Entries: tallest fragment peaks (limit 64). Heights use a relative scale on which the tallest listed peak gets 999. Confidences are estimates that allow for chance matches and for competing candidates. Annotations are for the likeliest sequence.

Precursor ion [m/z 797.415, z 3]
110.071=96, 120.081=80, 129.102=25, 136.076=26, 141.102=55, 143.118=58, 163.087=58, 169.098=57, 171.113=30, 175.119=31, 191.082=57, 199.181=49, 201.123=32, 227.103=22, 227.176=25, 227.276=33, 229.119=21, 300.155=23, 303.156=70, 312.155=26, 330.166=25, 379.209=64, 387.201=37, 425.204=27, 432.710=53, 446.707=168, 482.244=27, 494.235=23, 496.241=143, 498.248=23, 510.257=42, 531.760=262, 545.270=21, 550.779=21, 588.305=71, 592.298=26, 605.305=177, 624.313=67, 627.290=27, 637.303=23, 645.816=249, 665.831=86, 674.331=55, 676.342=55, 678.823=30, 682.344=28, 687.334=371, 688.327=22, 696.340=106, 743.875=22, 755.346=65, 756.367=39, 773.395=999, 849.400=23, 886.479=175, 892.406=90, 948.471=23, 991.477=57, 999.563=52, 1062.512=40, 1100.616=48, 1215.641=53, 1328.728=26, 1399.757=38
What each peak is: 175.119 y1 +R, 379.209 y3 +FG, 605.305 y5 +PE, 303.156 y5++, 676.342 y6 +A, 773.395 y7 +P, 387.201 y7++, 886.479 y8 +L, 999.563 y9 +L, 1100.616 y10 +T, 1215.641 y11 +D, 1328.728 y12 +L, 1399.757 y13 +A, 191.082 b1 +(carb)-F, 498.248 b4 +IGH, 627.290 b5 +E, 755.346 b6 +Q, 892.406 b7 +H, 446.707 b7++, 991.477 b8 +V, 496.241 b8++, 1062.512 b9 +A, 531.760 b9++, 588.305 b10++ +L, 645.816 b11++ +D, 696.340 b12++ +T, 756.367 y7-NH3, 637.303 b11-NH3++, 687.334 b12-H2O++, 743.875 b13-H2O++, 163.087 a1, 141.102 internal PA-CO, 143.118 internal IG-CO, 169.098 internal PA, 171.113 internal IG, 199.181 internal LL-CO, 201.123 internal LD-CO, 227.103 internal PE, 227.176 internal LL, 229.119 internal LD, 300.155 internal ALD, 312.155 internal LDT-H2O, 330.166 internal LDT, 494.235 internal EQHV, 110.071 imm H, 120.081 imm F
Potential peptides: {"(carb)-FIGHEQHVALDTLLPAPEFGR": "90%"}
Molecular formula: C109H164N30O31
Share of listed intensity explained: 87%
Residues whose order the peaks leave open: I2-H4, P17-E18, F19-G20

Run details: Proteins were proteolysed with trypsin. The method of fragmentation was HCD.